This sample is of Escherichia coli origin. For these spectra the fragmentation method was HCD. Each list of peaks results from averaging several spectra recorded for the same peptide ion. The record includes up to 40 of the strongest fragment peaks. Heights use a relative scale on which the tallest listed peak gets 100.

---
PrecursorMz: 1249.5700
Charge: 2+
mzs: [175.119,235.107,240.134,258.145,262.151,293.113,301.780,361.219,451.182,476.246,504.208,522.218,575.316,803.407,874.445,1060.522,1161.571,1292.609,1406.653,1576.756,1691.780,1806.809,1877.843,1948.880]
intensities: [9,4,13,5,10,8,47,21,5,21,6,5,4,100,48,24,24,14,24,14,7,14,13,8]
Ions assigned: 175.119 y1; 235.107 internal AY; 240.134 b3-H2O; 258.145 b3; 262.151 y2; 293.113 internal YE; 361.219 y3; 451.182 internal SAYE; 476.246 y4; 575.316 y5; 803.407 y7; 874.445 y8; 1060.522 y9; 1161.571 y10; 1292.609 y11; 1406.653 y12; 1576.756 y14; 1691.780 y15; 1806.809 y16; 1877.843 y17; 1948.880 y18
Suggested sequence: VSAYEAADDGLNMTWAPMVDVSR
Est. probability: 0.99
Elemental formula: C107H164N28O37S2; Calculated monoisotopic mass: 2497.1254 Da; Backbone bonds with an ion: 17 of 22; Protein: Periplasmic beta-glucosidase (bglX, P33363); Protein positions: 141-163; Residues the ladder does not order: V1-A3, Y4-E5, G10-L11, P17-M18